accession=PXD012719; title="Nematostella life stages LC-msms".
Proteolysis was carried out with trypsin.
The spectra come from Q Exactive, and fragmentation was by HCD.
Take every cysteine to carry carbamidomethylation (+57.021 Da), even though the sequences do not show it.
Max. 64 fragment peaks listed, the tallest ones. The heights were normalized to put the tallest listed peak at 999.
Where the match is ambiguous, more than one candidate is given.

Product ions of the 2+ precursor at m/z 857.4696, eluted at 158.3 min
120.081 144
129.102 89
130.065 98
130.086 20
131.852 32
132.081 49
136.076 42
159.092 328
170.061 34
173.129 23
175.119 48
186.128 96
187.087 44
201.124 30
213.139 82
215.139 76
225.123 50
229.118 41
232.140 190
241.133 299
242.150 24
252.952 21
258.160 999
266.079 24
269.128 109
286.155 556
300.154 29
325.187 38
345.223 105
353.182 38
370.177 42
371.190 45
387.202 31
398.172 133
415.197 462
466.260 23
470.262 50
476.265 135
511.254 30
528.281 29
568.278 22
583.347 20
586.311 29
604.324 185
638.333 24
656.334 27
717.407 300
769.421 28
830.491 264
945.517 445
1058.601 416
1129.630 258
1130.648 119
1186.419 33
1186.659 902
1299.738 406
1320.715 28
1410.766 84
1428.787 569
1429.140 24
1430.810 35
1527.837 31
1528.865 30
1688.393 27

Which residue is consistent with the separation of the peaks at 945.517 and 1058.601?
The residue matching the gap of 113.084 is leucine or isoleucine (L/I), residue mass 113.084.

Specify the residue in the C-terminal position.
R, arginine.

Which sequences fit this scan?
{"WVELGALDILQMLGR": 0.99}

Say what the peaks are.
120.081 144 none
129.102 89 none
130.065 98 none
130.086 20 none
131.852 32 none
132.081 49 none
136.076 42 none
159.092 328 immonium W
170.061 34 none
173.129 23 none
175.119 48 y1
186.128 96 none
187.087 44 none
201.124 30 int. VE-CO
213.139 82 none
215.139 76 none
225.123 50 none
229.118 41 int. VE
232.140 190 y2
241.133 299 none
242.150 24 int. LQ
252.952 21 none
258.160 999 a2
266.079 24 none
269.128 109 none
286.155 556 b2
300.154 29 int. ELG
325.187 38 none
345.223 105 y3
353.182 38 none
370.177 42 none
371.190 45 int. ELGA
387.202 31 a3
398.172 133 none
415.197 462 b3
466.260 23 none
470.262 50 int. DILQ
476.265 135 y4
511.254 30 none
528.281 29 b4
568.278 22 none
583.347 20 none
586.311 29 none
604.324 185 y5
638.333 24 b6-H2O
656.334 27 b6
717.407 300 y6
769.421 28 b7
830.491 264 y7
945.517 445 y8
1058.601 416 y9
1129.630 258 y10
1130.648 119 none
1186.419 33 none
1186.659 902 y11
1299.738 406 y12
1320.715 28 none
1410.766 84 y13-H2O
1428.787 569 y13
1429.140 24 none
1430.810 35 none
1527.837 31 none
1528.865 30 none
1688.393 27 none